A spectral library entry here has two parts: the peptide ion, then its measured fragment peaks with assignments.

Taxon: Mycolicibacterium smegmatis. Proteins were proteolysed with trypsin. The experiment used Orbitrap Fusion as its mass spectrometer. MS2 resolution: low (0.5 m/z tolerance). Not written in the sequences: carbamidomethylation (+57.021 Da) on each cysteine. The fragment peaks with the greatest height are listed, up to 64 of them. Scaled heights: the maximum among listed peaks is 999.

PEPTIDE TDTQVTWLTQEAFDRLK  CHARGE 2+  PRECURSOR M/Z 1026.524
129.1 445 y1-H2O
130.1 363
136.0 321
141.1 356
159.1 529 imm(W)
173.2 387
175.2 825
187.1 290
200.1 514
201.1 338
213.2 489
217.0 864 b2
228.1 365
230.1 999
232.1 285
246.1 757
281.2 360
288.3 324
290.2 324 a3
300.1 440 b3-H2O
318.1 413 b3
326.2 337
329.2 465
345.2 523
355.1 465
386.3 335
401.2 420
416.3 628 y3
417.3 364
426.3 349
428.2 544 b4-H2O
446.2 744 b4
447.0 308 b4 isotope
481.8 282
523.6 282
530.1 296
545.2 380 b5
609.6 304
610.4 422
615.5 422
628.3 334 b6-H2O
664.5 334
670.8 510
678.4 403 y5
736.3 327
749.3 494 y6
782.4 340
787.2 294
799.3 285
804.0 280 y13²⁺
807.6 311
815.7 326
818.6 332
834.4 323
1006.6 673 y8
1007.6 323 y8 isotope
1032.1 310
1064.2 286
1083.6 328
1107.6 661 y9
1145.6 372
1198.7 346
1220.7 720 y10
1258.5 347
Probability: 0.99

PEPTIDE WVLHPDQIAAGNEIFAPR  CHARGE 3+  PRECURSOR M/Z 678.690
120.2 67 imm(F)
129.0 103
136.1 134
147.2 79
159.0 83
166.0 234
175.1 212 y1
185.3 74
193.1 66
194.2 81
195.2 94
199.2 133
211.3 127
213.2 70
215.4 65
217.2 90
239.1 207
245.2 180
255.1 100 y2-NH3
258.1 111 a2
269.3 75
272.2 75 y2
341.2 78
343.1 158 y3
350.1 64
368.9 76
438.9 124 b7²⁺
450.2 66
478.4 85
490.4 257 y4
492.9 67
508.3 71 a4
536.2 66 b4
548.6 67
586.6 78
589.0 559
603.4 118 y5
636.3 170
637.2 100
646.0 89
646.7 88
652.1 95 b12²⁺
672.9 266 precursor-H2O³⁺
673.8 75
690.7 108
704.2 68
732.4 119 y6
733.4 111
737.5 90
766.3 78
776.7 72
857.4 130
876.5 190 b7
877.4 69 b7 isotope
890.0 77
899.1 999
903.5 132 y8
954.7 101
956.5 72 y9-H2O
957.4 67
974.4 108 y9
991.7 77
998.8 75
1045.4 65
Probability: 0.99